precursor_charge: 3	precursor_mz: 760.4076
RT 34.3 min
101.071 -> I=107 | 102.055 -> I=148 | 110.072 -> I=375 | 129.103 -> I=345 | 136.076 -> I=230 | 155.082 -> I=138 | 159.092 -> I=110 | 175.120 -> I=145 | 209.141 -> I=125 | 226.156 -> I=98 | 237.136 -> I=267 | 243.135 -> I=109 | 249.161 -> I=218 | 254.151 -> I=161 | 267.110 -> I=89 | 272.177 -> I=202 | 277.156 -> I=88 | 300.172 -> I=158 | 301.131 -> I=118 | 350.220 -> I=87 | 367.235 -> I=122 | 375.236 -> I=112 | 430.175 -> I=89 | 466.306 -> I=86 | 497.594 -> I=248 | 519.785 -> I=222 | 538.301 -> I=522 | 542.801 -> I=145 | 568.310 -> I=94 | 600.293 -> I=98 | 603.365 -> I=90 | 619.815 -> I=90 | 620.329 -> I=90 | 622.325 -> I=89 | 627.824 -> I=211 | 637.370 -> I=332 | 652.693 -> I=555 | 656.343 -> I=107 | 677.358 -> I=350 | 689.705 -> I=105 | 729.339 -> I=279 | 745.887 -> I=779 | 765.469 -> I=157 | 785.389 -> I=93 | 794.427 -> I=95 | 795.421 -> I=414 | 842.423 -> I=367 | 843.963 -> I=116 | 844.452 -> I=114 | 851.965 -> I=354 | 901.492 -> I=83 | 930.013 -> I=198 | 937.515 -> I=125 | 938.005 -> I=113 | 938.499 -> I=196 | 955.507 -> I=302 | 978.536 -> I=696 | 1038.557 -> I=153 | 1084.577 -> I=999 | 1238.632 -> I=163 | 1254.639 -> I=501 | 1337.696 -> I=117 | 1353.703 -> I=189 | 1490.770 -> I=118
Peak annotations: 129.103 [y1-H2O], 136.076 [immonium Y], 249.161 [a2], 938.499 [y17^2 iso1], 102.055 [immonium E], 542.801 [y9^2], 843.963 [y15^2], 938.005 [y17^2], 101.071 [immonium Q], 794.427 [y14^2], 277.156 [b2]
Hits:
- YLQTSVSGM(+15.99)IVPDDIVERLK (prob. 90%)
Calculated mass: 2278.1879 Da
Precursor error: +5.7 ppm
Explained intensity: 13%
Residues whose order the peaks leave open: Y1-L2, T4-S5, S7-V11, P12-K20

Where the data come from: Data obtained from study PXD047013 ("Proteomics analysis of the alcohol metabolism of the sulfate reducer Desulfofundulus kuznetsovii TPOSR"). Species of origin: Desulfofundulus sp. TPOSR. Digestion protease: trypsin. Measured on Orbitrap Exploris 480 (HCD).